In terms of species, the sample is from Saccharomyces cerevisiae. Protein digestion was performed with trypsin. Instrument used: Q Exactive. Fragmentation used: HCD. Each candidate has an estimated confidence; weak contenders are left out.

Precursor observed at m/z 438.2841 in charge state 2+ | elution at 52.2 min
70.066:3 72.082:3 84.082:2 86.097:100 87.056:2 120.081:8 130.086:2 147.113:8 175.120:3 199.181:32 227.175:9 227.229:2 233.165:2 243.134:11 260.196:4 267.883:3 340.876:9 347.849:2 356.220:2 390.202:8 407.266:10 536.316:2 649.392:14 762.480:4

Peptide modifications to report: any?
No modification to report.

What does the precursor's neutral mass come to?
The neutral mass is 874.554 Da, from (m/z − 1.00728) × 2.

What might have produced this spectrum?
ILIEFIK
Confidence: 0.99

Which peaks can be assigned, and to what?
86.097 → Imm-L/I
199.181 → a2+
649.392 → y5+
243.134 → internal IE
407.266 → y3+
227.175 → b2+
147.113 → y1+
120.081 → Imm-F
390.202 → internal IEF
762.480 → y6+
260.196 → y2+
356.220 → internal LIE
84.082 → Imm-K-NH3
130.086 → y1-NH3+

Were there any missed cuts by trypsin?
Zero.

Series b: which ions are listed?
b2.

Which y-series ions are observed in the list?
y1, y2, y3, y5 and y6.

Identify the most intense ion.
m/z: 86.097 | Ion: Imm-L/I | Description: the immonium ion of leucine or isoleucine